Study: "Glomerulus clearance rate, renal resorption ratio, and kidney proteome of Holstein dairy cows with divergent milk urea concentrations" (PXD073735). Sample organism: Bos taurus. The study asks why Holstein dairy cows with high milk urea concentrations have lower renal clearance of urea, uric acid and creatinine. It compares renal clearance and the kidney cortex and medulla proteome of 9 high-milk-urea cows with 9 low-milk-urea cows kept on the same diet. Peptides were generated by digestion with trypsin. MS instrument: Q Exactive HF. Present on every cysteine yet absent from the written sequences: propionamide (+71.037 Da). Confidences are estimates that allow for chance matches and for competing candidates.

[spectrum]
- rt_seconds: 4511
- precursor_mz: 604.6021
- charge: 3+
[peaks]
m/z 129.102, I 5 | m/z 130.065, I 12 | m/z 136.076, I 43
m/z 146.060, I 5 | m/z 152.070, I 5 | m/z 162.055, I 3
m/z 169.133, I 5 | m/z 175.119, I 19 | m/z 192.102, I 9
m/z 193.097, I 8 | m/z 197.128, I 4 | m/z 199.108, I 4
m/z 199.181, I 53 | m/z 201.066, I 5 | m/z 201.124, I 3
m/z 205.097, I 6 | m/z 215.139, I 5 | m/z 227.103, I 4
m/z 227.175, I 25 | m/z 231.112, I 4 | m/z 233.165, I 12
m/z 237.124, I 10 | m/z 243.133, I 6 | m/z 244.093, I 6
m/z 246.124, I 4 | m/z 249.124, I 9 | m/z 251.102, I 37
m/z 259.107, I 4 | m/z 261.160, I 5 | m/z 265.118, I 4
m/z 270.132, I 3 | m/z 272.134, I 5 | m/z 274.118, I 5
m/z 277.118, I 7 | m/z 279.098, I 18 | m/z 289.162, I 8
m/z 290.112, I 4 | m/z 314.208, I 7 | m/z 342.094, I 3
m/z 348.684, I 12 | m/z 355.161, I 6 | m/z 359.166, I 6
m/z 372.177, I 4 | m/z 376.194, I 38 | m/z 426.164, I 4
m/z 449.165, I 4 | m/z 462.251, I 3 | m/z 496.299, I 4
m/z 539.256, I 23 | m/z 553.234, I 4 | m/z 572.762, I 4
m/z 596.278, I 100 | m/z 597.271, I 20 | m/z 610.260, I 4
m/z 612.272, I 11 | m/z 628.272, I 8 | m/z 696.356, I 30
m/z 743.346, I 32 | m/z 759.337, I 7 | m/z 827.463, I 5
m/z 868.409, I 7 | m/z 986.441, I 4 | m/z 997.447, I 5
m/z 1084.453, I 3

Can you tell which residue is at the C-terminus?
Arginine, i.e. R.

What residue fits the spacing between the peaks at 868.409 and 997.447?
The residue mass of glutamate (E) is 129.043, which matches the gap of 129.038.

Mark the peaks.
136.076  immonium Y
175.119  y1
251.102  a2
279.098  b2
348.684  y5^2
426.164  b3
449.165  internal-FEGD
462.251  y3
539.256  b4
572.762  y9^2
628.272  y10-18^2
696.356  y5
868.409  y7
997.447  y8

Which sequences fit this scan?
DYFLEFEGDPHCLR
Confidence: 0.90

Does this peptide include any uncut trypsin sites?
Count: 0.

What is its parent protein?
G protein subunit alpha 13 (GNA13, G5E6P3), residues 307 to 320.

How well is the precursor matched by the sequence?
By calculation the m/z is 604.6068, which means an error of -7.7 ppm.

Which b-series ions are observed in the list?
b2, b3 and b4.